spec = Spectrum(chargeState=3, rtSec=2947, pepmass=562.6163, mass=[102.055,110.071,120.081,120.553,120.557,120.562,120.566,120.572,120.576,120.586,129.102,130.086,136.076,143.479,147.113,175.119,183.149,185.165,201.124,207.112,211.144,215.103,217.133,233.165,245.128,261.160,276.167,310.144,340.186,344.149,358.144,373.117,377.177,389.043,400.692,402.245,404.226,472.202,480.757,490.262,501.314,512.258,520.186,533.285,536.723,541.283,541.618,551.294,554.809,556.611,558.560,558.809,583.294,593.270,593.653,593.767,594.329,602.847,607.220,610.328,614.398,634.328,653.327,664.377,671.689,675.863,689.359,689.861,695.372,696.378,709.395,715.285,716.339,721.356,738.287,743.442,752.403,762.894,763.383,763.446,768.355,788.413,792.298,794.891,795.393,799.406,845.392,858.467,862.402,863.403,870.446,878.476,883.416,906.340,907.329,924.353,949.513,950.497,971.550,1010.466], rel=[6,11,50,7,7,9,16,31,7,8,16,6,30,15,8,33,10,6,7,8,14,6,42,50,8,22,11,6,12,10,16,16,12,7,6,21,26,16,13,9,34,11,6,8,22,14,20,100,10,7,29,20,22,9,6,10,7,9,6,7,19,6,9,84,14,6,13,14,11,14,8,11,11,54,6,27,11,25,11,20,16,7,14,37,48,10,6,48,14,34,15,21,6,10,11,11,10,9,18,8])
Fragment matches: 721.356 (y12++), 120.081 (imm(F)), 858.467 (y7+), 795.393 (y13++ 13C), 217.133 (a2+), 794.891 (y13++), 501.314 (y4+), 175.119 (y1+), 743.442 (y6+), 762.894 (y13-CH4SO++), 536.723 (b9++), 402.245 (y3+), 541.618 (p-CH4SO+++ 13C), 614.398 (y5+), 971.550 (y8+), 358.144 (b6++), 472.202 (b8++), 689.861 (y12-CH4SO++ 13C), 541.283 (p-CH4SO+++), 689.359 (y12-CH4SO++), 715.285 (b6+), 110.071 (imm(H)), 554.809 (y9++), 593.767 (b10++ 13C), 593.270 (b10++), 245.128 (b2+), 556.611 (p-H2O+++), 610.328 (y10-H2O++), 102.055 (imm(E))
Top hit: PFGM(ox)EHLDEIVVQR (near certain, 99%)
Monoisotopic mass: 1684.8243 Da
Backbone bonds with an ion: 10 of 13
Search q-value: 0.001
Protein: Mitotic chromosome and X-chromosome-associated protein mix-1 (mix-1, Q09591)
Precursor neutral mass: 1684.827 Da
Termini: one end was not made by the enzyme

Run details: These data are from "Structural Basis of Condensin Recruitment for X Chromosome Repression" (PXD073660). In terms of species, the sample is from Caenorhabditis elegans. Sample conditions: treatment: BS3 cross-linking; dose: 0.5 mM BS3; extract: in-gel trypsin digest of cross-linked bands. Proteolytic enzyme: trypsin. Spectrometer: Orbitrap Ascend.